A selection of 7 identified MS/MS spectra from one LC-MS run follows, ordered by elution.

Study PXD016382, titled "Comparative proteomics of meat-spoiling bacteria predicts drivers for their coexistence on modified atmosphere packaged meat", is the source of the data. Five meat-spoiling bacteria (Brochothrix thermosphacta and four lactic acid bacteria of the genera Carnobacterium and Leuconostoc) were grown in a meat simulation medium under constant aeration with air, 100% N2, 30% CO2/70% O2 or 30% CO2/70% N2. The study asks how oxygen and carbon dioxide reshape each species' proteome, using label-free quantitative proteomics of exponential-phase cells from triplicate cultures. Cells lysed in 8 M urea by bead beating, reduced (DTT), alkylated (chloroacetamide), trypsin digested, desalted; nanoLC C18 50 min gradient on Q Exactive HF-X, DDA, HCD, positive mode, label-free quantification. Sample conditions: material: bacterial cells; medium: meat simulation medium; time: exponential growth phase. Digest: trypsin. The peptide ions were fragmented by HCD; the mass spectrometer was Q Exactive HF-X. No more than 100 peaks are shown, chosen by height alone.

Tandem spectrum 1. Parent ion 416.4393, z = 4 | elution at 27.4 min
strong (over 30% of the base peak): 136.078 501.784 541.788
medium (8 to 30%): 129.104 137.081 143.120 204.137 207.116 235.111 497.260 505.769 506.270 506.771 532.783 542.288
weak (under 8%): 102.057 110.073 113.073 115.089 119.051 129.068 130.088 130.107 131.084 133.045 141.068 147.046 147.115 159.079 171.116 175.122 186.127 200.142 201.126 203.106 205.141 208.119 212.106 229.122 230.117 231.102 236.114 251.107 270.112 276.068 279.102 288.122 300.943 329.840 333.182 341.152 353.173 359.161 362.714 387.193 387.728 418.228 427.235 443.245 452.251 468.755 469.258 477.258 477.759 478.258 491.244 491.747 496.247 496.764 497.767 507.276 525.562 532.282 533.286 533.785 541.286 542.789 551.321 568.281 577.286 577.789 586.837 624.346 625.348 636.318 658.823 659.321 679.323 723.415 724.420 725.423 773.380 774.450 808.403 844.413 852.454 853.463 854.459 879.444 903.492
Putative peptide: AC[Carbamidomethyl]DYATHAHEGQFR 0.99
Precursor error: +16.6 ppm
Matched intensity: 24%
Peak annotations: 136.078 imm(Y) | 137.081 imm(Y) M+1 | 577.286 y10²⁺ | 844.413 y7 | 773.380 y6 | 491.244 y8²⁺ | 102.057 imm(E) | 110.073 imm(H) | 636.318 y5 | 577.789 y10²⁺ M+1 | 658.823 y11²⁺ | 387.193 y6²⁺ | 659.321 y11²⁺ M+1 | 175.122 y1 | 568.281 y10-H2O²⁺ | 133.045 imm(C(cam)) | 491.747 y8²⁺ M+1
Likely co-fragmented peptide: YAGTEVKYEGK (3+), giving 147.115 y1 | 204.137 y2 | 235.111 b2 | 333.182 y3 | 496.247 y4 | 624.346 y5 | 723.415 y6 | 852.454 y7

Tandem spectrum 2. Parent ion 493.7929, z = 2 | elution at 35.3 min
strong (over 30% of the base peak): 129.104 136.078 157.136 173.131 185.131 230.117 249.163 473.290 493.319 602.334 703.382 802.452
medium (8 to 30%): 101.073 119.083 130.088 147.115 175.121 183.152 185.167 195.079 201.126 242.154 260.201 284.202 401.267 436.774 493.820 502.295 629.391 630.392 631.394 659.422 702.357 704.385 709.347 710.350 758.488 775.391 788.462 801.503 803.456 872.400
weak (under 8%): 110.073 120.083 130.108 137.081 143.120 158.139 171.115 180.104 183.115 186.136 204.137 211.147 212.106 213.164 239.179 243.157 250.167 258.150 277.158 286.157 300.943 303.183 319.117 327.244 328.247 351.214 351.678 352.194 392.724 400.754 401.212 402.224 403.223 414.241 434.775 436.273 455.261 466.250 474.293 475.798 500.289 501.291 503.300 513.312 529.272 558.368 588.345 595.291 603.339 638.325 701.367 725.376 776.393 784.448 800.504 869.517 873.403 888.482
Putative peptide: ALVTEGIQR 0.99
Precursor error: +15.8 ppm
Matched intensity: 39%
Peak annotations: 703.382 y6 | 157.136 a2 | 185.131 b2 | 802.452 y7 | 473.290 y4 | 602.334 y5 | 704.385 y6 M+1 | 803.456 y7 M+1 | 175.121 y1 | 284.202 b3 | 101.073 imm(Q) | 474.293 y4 M+1 | 186.136 b2 M+1 | 603.339 y5 M+1 | 158.139 a2 M+1 | 392.724 y7-H2O²⁺ | 784.448 y7-H2O | 352.194 y6²⁺ | 286.157 y2-NH3 | 303.183 y2

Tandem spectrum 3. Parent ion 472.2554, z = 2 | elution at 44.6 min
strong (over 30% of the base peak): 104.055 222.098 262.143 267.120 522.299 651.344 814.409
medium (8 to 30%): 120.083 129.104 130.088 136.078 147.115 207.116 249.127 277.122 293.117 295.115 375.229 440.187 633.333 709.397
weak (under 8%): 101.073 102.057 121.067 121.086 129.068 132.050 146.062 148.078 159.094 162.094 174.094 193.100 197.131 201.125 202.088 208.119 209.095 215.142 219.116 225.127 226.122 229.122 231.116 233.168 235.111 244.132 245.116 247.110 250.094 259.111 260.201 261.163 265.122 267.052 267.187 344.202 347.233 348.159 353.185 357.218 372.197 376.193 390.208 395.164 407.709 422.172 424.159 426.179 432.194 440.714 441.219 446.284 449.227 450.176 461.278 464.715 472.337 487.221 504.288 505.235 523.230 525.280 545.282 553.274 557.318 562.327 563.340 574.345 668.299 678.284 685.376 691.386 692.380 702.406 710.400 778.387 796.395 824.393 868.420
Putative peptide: SFFTNSLK 0.90
Precursor error: +16.1 ppm
Matched intensity: 15%
Peak annotations: 207.116 a2 | 147.115 y1 | 120.083 imm(F) | 129.104 y1-H2O | 130.088 y1-NH3 | 709.397 y6 | 562.327 y5 | 235.111 b2 | 710.400 y6 M+1 | 260.201 y2 | 208.119 a2 M+1 | 461.278 y4 | 347.233 y3 | 691.386 y6-H2O | 121.086 imm(F) M+1
Likely co-fragmented peptide: MYEFLDK (2+), giving 262.143 y2 | 295.115 b2 | 375.229 y3 | 424.159 b3 | 522.299 y4 | 651.344 y5 | 814.409 y6

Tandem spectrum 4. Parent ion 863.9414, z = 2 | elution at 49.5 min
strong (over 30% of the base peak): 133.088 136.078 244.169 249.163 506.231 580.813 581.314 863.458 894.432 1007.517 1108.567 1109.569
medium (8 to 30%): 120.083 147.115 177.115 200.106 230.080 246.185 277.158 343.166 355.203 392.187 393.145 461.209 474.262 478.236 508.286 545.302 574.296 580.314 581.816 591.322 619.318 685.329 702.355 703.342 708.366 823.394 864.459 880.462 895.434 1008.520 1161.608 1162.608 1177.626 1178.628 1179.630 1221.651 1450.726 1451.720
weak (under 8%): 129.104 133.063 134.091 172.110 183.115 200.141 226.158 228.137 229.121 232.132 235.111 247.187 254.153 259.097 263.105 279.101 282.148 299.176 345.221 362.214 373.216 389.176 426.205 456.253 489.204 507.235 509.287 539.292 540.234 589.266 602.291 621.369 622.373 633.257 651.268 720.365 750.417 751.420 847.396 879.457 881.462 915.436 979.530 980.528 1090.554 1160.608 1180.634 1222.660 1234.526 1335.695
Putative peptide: IYDNITIADYATEPK 0.99
Precursor error: +12.8 ppm
Matched intensity: 57%
From protein: Pyrimidine-nucleoside phosphorylase (deoA, A0A2R8A4U9)
Peak annotations: 1108.567 y10 | 249.163 a2 | 894.432 y8 | 506.231 b4 | 1109.569 y10 M+1 | 136.078 imm(Y) | 244.169 y2 | 1007.517 y9 | 277.158 b2 | 393.145 YDN internal | 1450.726 y13 | 619.318 b5 | 478.236 a4 | 392.187 b3 | 708.366 y6 | 823.394 y7 | 895.434 y8 M+1 | 230.080 DN internal | 591.322 a5 | 343.166 DNI internal | 474.262 y4 | 1221.651 y11 | 147.115 y1 | 545.302 y5 | 355.203 y3-H2O | 1008.520 y9 M+1 | 1451.720 y13 M+1 | 703.342 b6-NH3 | 702.355 b6-H2O | 1335.695 y12 | 489.204 b4-NH3 | 602.291 b5-NH3 | 200.141 NI-CO internal | 507.235 b4 M+1 | 279.101 YD internal | 129.104 y1-H2O | 228.137 NI internal | 1090.554 y10-H2O | 226.158 y2-H2O | 373.216 y3 | 720.365 b6 | 1222.660 y11 M+1 | 456.253 y4-H2O | 235.111 YA internal

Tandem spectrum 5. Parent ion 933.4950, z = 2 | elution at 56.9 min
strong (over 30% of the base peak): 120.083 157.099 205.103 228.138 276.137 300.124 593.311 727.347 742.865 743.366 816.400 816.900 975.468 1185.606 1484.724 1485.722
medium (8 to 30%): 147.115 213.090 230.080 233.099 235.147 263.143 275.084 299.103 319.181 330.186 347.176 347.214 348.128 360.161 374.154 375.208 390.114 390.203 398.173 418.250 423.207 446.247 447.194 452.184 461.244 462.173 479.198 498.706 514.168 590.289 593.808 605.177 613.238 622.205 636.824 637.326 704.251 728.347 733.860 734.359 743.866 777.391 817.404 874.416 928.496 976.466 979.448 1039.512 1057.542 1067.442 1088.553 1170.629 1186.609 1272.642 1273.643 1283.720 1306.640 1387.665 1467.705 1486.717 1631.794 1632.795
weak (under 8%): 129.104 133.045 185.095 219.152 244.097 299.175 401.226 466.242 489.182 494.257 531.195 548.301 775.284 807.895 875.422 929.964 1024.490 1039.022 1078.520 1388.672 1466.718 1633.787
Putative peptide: EPNELILEATGEALNPR 0.90
Precursor error: +12.0 ppm
Matched intensity: 4%
Peak annotations: 1170.629 y11 | 452.184 b4-H2O | 1039.512 y10-H2O | 1057.542 y10 | 928.496 y9 | 1283.720 y12

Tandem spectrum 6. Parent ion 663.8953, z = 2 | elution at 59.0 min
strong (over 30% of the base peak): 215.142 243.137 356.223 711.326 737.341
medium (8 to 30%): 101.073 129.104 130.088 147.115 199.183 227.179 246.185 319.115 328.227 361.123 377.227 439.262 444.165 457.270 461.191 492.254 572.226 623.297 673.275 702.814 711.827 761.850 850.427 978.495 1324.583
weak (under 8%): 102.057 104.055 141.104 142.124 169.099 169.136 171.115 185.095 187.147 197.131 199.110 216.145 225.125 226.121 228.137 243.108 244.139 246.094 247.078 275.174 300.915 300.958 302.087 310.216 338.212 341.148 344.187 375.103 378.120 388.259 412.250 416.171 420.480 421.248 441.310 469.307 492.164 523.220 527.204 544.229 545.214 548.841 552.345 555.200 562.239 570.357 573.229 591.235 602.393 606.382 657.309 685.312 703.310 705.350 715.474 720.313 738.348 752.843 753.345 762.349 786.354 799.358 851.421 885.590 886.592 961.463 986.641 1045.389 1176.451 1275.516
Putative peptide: DPQTGLLTLLQK 0.90
Precursor error: +15.5 ppm
Matched intensity: 10%
From protein: 6-phosphogluconolactonase (CKN69_05660, A0A7Z8G5H1)
Peak annotations: 147.115 y1 | 101.073 imm(Q) | 130.088 y1-NH3 | 129.104 y1-H2O | 885.590 y8 | 986.641 y9 | 185.095 a2 | 602.393 y5 | 715.474 y6 | 388.259 y3 | 606.382 y11²⁺ | 886.592 y8 M+1 | 341.148 b3 | 548.841 y10-H2O²⁺ | 275.174 y2

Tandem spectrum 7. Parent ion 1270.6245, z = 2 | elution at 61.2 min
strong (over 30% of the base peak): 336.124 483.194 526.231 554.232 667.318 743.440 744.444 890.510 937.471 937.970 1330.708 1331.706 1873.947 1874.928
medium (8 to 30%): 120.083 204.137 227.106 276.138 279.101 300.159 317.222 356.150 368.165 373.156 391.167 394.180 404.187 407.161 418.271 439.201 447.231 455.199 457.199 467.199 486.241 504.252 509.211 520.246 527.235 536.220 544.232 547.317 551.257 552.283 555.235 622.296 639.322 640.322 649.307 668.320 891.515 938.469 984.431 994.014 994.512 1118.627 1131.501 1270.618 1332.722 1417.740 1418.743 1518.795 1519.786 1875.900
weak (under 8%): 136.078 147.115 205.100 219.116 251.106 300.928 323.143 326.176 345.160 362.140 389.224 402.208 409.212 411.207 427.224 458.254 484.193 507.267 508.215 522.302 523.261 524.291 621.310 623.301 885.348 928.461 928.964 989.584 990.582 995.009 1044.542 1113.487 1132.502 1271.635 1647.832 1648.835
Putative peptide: DYGFALPEETSPDEVFPVETIGK 0.99
Precursor error: +13.3 ppm
Matched intensity: 74%
From protein: Cell division protein FtsA (ftsA, A0AAW8RCV2)
Peak annotations: 554.232 b5 | 743.440 y7 | 667.318 b6 | 1873.947 y17 | 1330.708 y12 | 890.510 y8 | 937.970 y17²⁺ M+1 | 937.471 y17²⁺ | 336.124 b3 | 744.444 y7 M+1 | 1331.706 y12 M+1 | 483.194 b4 | 639.322 a6 | 555.235 b5 M+1 | 356.150 PEE internal | 276.138 GFA internal | 1417.740 y13 | 120.083 imm(F) | 418.271 y4 | 668.320 b6 M+1 | 439.201 YGFA internal | 891.515 y8 M+1 | 204.137 y2 | 368.165 YGF internal | 544.232 PEETS internal | 547.317 y5 | 1418.743 y13 M+1 | 1518.795 y14 | 994.512 y18²⁺ M+1 | 938.469 y17²⁺ M+2 | 455.199 a4 | 536.220 b5-H2O | 457.199 PEET internal | 227.106 PE internal | 1519.786 y14 M+1 | 279.101 b2 | 649.307 b6-H2O | 994.014 y18²⁺ | 1270.618 prec²⁺ | 317.222 y3 | 1118.627 y10 | 640.322 a6 M+1 | 251.106 a2 | 136.078 imm(Y) | 989.584 y9 | 1647.832 y15 | 205.100 GF internal | 326.176 PVE internal | 219.116 FA internal | 928.461 y17-H2O²⁺ | 427.224 PVET internal | 928.964 y17-H2O²⁺ M+1 | 1648.835 y15 M+1 | 389.224 GFAL internal | 484.193 b4 M+1 | 147.115 y1 | 995.009 y18²⁺ M+2 | 990.582 y9 M+1